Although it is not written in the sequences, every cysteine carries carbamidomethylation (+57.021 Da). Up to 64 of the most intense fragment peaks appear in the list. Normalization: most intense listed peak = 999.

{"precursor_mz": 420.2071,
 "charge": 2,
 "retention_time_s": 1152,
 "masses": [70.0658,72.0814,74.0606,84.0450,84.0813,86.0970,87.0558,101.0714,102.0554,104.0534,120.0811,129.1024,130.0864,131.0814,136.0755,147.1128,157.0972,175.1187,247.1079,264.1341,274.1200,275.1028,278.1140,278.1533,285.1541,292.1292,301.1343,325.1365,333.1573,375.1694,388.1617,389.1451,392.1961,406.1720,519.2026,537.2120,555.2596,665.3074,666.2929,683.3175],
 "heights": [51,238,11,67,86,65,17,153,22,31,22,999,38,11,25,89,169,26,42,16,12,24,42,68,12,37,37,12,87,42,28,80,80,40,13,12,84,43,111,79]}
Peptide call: GVQYNMK (near certain)
Mods: none | Formula: C36H58N10O11S | Theoretical neutral mass: 838.4007 Da | Error: -1.3 ppm | Intensity explained: 81% | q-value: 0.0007 | Measured neutral mass: 838.400 Da
Assigned peaks: 147.11 -> y_1 | 278.15 -> y_2 | 392.20 -> y_3 | 555.26 -> y_4 | 683.32 -> y_5 | 157.10 -> b_2 | 285.15 -> b_3 | 130.09 -> y_1-NH3 | 375.17 -> y_3-NH3 | 666.29 -> y_5-NH3 | 129.10 -> a_2 | 264.13 -> internal QY-CO | 278.11 -> internal YN | 292.13 -> internal QY | 406.17 -> internal QYN | 537.21 -> internal QYNM | 72.08 -> imm. V | 84.05 -> imm. Q-NH3 | 84.08 -> imm. K-NH3 | 87.06 -> imm. N | 101.07 -> imm. Q | 104.05 -> imm. M | 136.08 -> imm. Y

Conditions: Organism: Mus musculus. Proximity labelling study identifying proteins near mitofusin 2: biotinylated proteins from mouse B16F10 melanoma cells stably expressing TurboID-MFN2 were enriched on streptavidin beads and analysed by proteomics. Enzyme: trypsin. Which instrument and fragmentation? Q Exactive and HCD.